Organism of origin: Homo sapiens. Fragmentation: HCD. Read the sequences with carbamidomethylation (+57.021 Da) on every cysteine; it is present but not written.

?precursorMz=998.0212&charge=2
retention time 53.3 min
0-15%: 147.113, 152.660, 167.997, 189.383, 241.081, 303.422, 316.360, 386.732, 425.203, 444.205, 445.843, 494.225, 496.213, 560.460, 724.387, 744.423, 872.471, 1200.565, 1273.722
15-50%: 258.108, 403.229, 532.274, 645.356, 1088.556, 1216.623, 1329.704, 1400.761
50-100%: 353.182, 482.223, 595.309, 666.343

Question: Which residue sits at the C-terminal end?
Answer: That is lysine (K).

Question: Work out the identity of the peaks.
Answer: y1 147.11, int QE 258.11, b3 353.18, y4 403.23, b4 482.22, y5 532.27, b5 595.31, y6 645.36, b6 666.34, y7 744.42, y8 872.47, y10 1088.56, y11 1216.62, y12 1329.70

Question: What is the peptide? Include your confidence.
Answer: (pyro)-QLQELALQSEQVLEGAQK, 99%